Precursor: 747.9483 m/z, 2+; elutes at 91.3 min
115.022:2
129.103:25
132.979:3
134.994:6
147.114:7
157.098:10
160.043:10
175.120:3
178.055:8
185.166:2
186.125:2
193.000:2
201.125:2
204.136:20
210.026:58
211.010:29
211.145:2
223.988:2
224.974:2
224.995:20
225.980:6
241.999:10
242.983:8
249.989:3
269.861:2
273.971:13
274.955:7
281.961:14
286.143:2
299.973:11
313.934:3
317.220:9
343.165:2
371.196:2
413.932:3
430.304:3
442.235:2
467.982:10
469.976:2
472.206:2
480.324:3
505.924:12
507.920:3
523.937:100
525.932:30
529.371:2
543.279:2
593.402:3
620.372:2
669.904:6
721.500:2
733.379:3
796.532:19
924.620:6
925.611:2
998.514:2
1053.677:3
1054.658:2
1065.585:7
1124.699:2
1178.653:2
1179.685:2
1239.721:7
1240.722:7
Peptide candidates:
#1 GVVDAEKPGLVLLGK | 99%
PTMs: none; Theoretical neutral mass: 1493.8817 Da; Cleavages seen: 11 of 14; Observed mass: 1493.882 Da; Stretches of unproven order: G1-V2, P8-L10
Interpreted peaks:
| m/z | ion |
|---|---|
| 129.103 | a2 |
| 147.114 | y1 |
| 157.098 | b2 |
| 186.125 | y2-H2O |
| 204.136 | y2 |
| 286.143 | VDA internal |
| 317.220 | y3 |
| 371.196 | b4 |
| 430.304 | y4 |
| 442.235 | b5 |
| 480.324 | PGLVL internal |
| 529.371 | y5 |
| 593.402 | PGLVLL internal |
| 620.372 | y12²⁺ |
| 669.904 | y13²⁺ |
| 796.532 | y8 |
| 924.620 | y9 |
| 1053.677 | y10 |
| 1065.585 | b11 |
| 1124.699 | y11 |
| 1239.721 | y12 |
| 1240.722 | y12+i |

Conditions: Digested with trypsin. What were the spectra measured on? Q Exactive.